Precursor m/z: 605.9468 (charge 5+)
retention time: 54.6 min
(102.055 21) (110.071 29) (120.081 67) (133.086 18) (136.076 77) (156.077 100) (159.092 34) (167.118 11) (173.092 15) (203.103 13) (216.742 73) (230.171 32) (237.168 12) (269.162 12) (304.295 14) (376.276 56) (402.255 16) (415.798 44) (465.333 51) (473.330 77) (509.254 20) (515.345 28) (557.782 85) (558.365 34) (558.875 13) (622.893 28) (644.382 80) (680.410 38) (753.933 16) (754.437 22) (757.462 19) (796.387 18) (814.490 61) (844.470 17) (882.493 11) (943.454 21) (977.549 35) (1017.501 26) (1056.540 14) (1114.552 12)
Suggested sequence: (tmt)-TAIELGYLTAEQFDEWVK(tmt)PK(tmt)
Confidence: almost certain
Molecular formula: C133[13C]12H224N27[15N]3O39; Theoretical neutral mass: 3024.6781 Da; Mass error: +6.5 ppm; Bonds covered: 15 of 19; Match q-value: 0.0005; Protein: Fumarate hydratase, mitochondrial (Fh, P14408); Location: 482-501; Observed mass: 3024.698 Da
Annotation: {"imm(E)": 102.055, "imm(F)": 120.081, "imm(Y)": 136.076, "imm(W)": 159.092, "internal-TA": 173.092, "cleaved tag": 230.171, "y2^2+": 237.168, "y1": 376.276, "b2": 402.255, "y3^2+": 415.798, "y4^2+": 465.333, "y2": 473.330, "b3": 515.345, "y5^2+": 558.365, "y6^2+": 622.893, "b4": 644.382, "y7^2+": 680.410, "y8^2+": 753.933, "y8^2+ isotope": 754.437, "b5": 757.462, "b6": 814.490, "y10^2+": 882.493, "b7": 977.549}

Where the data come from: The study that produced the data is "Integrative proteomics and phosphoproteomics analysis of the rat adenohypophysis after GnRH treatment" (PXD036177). The sample was sourced from Rattus norvegicus. Sample conditions: material: adenohypophysis; multiplexed conditions: negative control and GnRH (gonadorelin) treated. The digestion used trypsin. The peptide ions were fragmented by HCD; the mass spectrometer was Q Exactive HF.